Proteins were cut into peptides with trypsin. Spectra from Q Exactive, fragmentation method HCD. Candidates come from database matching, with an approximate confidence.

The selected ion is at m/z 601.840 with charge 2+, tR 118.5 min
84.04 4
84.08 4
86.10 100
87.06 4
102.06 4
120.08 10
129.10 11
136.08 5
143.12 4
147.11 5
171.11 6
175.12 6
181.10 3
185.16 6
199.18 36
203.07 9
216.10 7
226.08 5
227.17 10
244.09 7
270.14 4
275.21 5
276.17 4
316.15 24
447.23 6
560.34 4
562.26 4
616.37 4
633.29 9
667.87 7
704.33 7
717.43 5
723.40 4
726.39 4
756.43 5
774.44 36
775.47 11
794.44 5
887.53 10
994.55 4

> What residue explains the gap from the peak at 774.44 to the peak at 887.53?
The gap amounts to 113.09; the matching residue is leucine or isoleucine (L/I) at residue mass 113.08.

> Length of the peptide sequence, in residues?
Residues: 11.

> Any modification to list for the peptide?
No.

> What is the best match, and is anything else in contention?
1) SDLLGTQVITR | 99%

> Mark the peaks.
86.10 → imm(L/I)
774.44 → y7
199.18 → internal LL-28
316.15 → b3
887.53 → y8
227.17 → internal LL
203.07 → b2
171.11 → internal LG
175.12 → y1
717.43 → y6
756.43 → y7-18
276.17 → y2
616.37 → y5
84.04 → imm(Q-17)
143.12 → internal LG-28